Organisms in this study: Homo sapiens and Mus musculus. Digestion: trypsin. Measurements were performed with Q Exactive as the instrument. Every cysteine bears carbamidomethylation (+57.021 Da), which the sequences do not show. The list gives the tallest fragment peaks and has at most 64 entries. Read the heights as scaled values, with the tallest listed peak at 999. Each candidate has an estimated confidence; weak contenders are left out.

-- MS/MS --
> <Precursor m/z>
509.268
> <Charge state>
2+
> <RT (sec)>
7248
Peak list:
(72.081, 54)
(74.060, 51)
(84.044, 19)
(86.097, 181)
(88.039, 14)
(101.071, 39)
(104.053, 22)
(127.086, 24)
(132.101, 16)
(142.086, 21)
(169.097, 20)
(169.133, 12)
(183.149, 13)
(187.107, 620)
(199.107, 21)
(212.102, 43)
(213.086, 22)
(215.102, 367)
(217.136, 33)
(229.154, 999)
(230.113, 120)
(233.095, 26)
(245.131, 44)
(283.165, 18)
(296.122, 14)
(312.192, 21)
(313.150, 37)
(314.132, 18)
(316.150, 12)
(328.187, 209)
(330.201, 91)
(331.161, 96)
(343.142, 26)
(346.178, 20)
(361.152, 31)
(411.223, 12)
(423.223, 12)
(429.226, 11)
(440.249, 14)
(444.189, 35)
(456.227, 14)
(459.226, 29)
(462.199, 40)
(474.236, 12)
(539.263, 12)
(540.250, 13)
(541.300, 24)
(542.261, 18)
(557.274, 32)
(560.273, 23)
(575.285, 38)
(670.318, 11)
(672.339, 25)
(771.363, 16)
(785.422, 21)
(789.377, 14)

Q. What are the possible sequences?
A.
- DVLMTQTPL, 99%

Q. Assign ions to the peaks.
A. 72.081 Imm-V; 74.060 Imm-T; 84.044 Imm-Q-NH3; 86.097 Imm-L/I; 88.039 a1; 101.071 Imm-Q; 104.053 Imm-M; 132.101 y1; 187.107 a2; 199.107 TP internal; 212.102 TQ-H2O internal; 215.102 b2; 217.136 LM-CO internal; 229.154 y2; 230.113 TQ internal; 233.095 MT internal; 245.131 LM internal; 312.192 y3-H2O; 313.150 TQT-H2O internal; 328.187 b3; 330.201 y3; 331.161 TQT internal; 343.142 MTQ-H2O internal; 346.178 LMT internal; 361.152 MTQ internal; 440.249 y4-H2O; 459.226 b4; 462.199 MTQT internal; 474.236 LMTQ internal; 541.300 y5-H2O; 542.261 b5-H2O; 560.273 b5; 670.318 b6-H2O; 672.339 y6-H2O; 771.363 b7-H2O; 785.422 y7-H2O; 789.377 b7

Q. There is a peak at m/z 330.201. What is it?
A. What appears at m/z 330.201 is y3, namely the last 3 residues (TPL), charge 1+.